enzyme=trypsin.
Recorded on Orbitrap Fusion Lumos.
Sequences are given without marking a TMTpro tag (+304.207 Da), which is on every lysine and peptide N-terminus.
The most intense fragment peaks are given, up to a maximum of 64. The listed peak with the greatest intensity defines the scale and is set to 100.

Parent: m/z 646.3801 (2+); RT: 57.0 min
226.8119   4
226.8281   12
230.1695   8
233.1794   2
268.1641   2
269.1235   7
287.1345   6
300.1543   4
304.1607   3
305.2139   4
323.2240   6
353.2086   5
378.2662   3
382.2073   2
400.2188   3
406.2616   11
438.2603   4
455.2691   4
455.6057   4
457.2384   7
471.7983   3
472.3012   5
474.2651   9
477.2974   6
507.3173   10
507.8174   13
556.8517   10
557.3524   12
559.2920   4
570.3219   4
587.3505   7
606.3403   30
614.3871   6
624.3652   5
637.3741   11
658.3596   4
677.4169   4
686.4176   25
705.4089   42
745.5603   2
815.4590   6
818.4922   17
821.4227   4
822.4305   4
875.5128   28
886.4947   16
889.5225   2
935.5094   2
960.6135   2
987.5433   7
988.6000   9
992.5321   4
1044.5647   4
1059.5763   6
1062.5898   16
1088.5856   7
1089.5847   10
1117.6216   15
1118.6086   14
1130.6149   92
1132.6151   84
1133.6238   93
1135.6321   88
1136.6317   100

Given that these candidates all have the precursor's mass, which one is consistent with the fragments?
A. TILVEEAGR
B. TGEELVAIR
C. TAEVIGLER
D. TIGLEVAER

It's C: TAEVIGLER. The b and y ions that match come to 3 for A, 3 for B, 13 for C and 7 for D.

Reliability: confident, 99%
Labelled peaks: 287.1345 y2-NH3+ | 300.1543 int. AEV | 304.1607 y2+ | 305.2139 intact tag | 378.2662 a1+ | 400.2188 y3-NH3+ | 406.2616 b1+ | 457.2384 y4-NH3+ | 474.2651 y4+ | 477.2974 b2+ | 570.3219 y5-NH3+ | 587.3505 y5+ | 606.3403 b3+ | 637.3741 precursor-H2O++ | 677.4169 a4+ | 686.4176 y6+ | 705.4089 b4+ | 815.4590 y7+ | 818.4922 b5+ | 875.5128 b6+ | 886.4947 y8+ | 988.6000 b7+